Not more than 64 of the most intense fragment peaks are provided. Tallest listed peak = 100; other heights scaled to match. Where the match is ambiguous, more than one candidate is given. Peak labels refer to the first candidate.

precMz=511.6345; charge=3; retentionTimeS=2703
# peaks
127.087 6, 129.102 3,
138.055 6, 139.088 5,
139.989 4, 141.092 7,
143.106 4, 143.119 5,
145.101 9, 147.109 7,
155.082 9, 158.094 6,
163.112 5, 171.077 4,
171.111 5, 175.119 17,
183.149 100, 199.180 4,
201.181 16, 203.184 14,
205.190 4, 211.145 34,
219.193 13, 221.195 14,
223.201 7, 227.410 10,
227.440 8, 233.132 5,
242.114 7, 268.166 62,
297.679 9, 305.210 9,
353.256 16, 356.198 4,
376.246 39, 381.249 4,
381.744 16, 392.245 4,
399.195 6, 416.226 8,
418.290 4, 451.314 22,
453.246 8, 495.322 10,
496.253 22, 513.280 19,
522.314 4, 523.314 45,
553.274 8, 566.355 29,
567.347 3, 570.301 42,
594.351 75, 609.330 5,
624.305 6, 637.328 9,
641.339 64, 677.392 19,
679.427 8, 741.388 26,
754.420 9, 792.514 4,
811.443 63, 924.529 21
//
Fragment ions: {"305.210": "intact tag", "376.246": "b1", "451.314": "y1", "495.322": "a2", "523.314": "b2", "566.355": "a3", "594.351": "b3", "677.392": "b4-CH4SO", "679.427": "y3", "741.388": "b4", "792.514": "y4"}
Likeliest peptide: (itraq8)-AFAM(ox)IIDK(itraq8)
Confidence in the match: 99%
Competing matches: none in contention
Mods: an iTRAQ 8-plex tag on the N-terminus, oxidation on M4 and an iTRAQ 8-plex tag on K8 | Calculated monoisotopic mass: 1531.8894 Da | Precursor mass error: -5.0 ppm | Bond coverage: 6 of 7 | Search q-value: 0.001

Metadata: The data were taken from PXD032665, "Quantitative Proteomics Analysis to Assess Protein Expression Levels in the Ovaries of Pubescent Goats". Sample species: Capra hircus. Recorded for this sample: strain: Anhui white goat; material: ovary; itraq mix: prepubertal and pubertal ovaries. Proteolysis was carried out with trypsin. Instrument for these spectra: Q Exactive HF.